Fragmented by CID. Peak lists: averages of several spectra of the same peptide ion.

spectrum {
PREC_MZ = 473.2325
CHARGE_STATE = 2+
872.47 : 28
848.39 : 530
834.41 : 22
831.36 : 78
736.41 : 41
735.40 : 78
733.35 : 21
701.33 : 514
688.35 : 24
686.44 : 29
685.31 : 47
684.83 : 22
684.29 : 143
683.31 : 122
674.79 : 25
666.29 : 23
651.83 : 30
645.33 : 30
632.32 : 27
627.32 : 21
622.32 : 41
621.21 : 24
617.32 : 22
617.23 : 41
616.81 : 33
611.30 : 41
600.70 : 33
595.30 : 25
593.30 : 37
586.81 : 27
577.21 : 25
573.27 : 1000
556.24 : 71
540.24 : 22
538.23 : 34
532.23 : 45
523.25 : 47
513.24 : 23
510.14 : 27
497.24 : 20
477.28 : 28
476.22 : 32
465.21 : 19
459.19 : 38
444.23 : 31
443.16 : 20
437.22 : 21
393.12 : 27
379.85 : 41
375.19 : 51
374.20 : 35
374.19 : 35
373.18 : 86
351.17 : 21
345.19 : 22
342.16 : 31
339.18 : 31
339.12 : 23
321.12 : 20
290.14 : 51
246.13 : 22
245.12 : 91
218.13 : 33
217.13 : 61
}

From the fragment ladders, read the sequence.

Converting the precursor at m/z 473.2325 (2+) to neutral mass gives 944.450 Da.

y series (read from the C-terminus; start 19.018, water plus a proton):
y2 290.14: +271.12 = tentatively D + R, order unknown
y3 476.22: +186.08 = W
y4 573.27: +97.05 = P
y5 701.33: +128.06 = Q
y6 848.39: +147.06 = F
How far from the last y ion to MH+? 97.07 = P

b series | from N-terminus | start H+ (1.007):
b2 245.12: +244.11 = tentatively F + P, or L/I + M, order unknown
b3 373.18: +128.06 = Q

Partial sequence: PFQPW(271.12 Da).

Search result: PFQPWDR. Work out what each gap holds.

271.12 Da is DR, whose residues add up to 271.128.
Calculated mass 944.450 Da; observed 944.450 Da.

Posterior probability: 99%
Peak annotations: y4 (573.27); y6 (848.39); y5 (701.33); y5-NH3 (684.29); y5-H2O (683.31); b2 (245.12); b3 (373.18); y6-NH3 (831.36); y4-NH3 (556.24); a2 (217.13); y2 (290.14); y3-NH3 (459.19); y3 (476.22); y5-H2O²⁺ (342.16); b2 M+1 (246.13); y5²⁺ (351.17)